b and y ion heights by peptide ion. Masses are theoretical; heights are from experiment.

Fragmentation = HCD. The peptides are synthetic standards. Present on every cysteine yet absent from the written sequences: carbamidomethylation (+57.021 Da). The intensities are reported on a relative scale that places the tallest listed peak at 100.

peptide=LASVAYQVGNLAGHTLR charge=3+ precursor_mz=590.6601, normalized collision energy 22
• 185.128 — 36 b(2)+
• 272.160 — 8 b(3)+
• 371.229 — 4 b(4)+
• 442.266 — 5 b(5)+
• 469.762 — 7 y(9)++
• 519.296 — 4 y(10)++
• 583.325 — 21 y(11)++
• 583.331 — 21 y(5)+
• 654.368 — 5 y(6)+
• 664.857 — 39 y(12)++
• 691.365 — 4 b(14)++
• 700.376 — 69 y(13)++
• 733.388 — 7 b(7)+
• 749.910 — 17 y(14)++
• 793.426 — 100 y(15)++
• 828.944 — 27 y(16)++

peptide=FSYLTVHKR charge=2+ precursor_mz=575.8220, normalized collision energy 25
• 175.119 — 25 y(1)+
• 235.108 — 22 b(2)+
• 303.214 — 14 y(2)+
• 320.698 — 5 y(5)++
• 377.240 — 14 y(6)++
• 398.171 — 31 b(3)+
• 440.273 — 32 y(3)+
• 458.772 — 91 y(7)++
• 502.288 — 62 y(8)++
• 511.255 — 7 b(4)+
• 539.341 — 34 y(4)+
• 612.303 — 5 b(5)+
• 640.389 — 100 y(5)+
• 711.371 — 2 b(6)+
• 753.473 — 50 y(6)+
• 848.430 — 6 b(7)+
• 916.536 — 33 y(7)+
• 976.525 — 13 b(8)+
• 1003.568 — 11 y(8)+

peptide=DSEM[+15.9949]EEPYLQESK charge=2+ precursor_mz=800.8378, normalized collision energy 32
• 147.113 — 14 y(1)+
• 203.066 — 7 b(2)+
• 234.145 — 18 y(2)+
• 332.109 — 9 b(3)+
• 363.187 — 13 y(3)+
• 479.144 — 11 b(4)+
• 491.246 — 27 y(4)+
• 604.330 — 19 y(5)+
• 767.393 — 15 y(6)+
• 864.446 — 100 y(7)+
• 993.489 — 15 y(8)+
• 1122.531 — 19 y(9)+

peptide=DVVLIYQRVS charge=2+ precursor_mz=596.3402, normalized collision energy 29
• 106.050 — 1 y(1)+
• 205.118 — 2 y(2)+
• 215.103 — 71 b(2)+
• 314.171 — 92 b(3)+
• 326.674 — 1 y(5)++
• 361.219 — 10 y(3)+
• 383.216 — 4 y(6)++
• 427.255 — 44 b(4)+
• 439.758 — 2 y(7)++
• 489.278 — 22 y(4)+
• 494.285 — 3 b(8)++
• 540.339 — 8 b(5)+
• 652.341 — 100 y(5)+
• 703.403 — 1 b(6)+
• 765.425 — 84 y(6)+
• 878.509 — 67 y(7)+
• 977.578 — 20 y(8)+
• 987.562 — 5 b(8)+
• 1086.631 — 1 b(9)+

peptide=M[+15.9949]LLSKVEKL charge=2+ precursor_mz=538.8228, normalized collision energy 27
• 132.102 — 18 y(1)+
• 260.197 — 33 y(2)+
• 261.127 — 67 b(2)+
• 352.221 — 1 y(6)++
• 374.211 — 56 b(3)+
• 389.239 — 14 y(3)+
• 408.763 — 7 y(7)++
• 461.243 — 7 b(4)+
• 465.305 — 4 y(8)++
• 473.276 — 34 b(8)++
• 488.308 — 15 y(4)+
• 616.403 — 14 y(5)+
• 688.406 — 15 b(6)+
• 703.435 — 79 y(6)+
• 816.519 — 100 y(7)+
• 817.449 — 35 b(7)+
• 929.603 — 14 y(8)+
• 945.544 — 2 b(8)+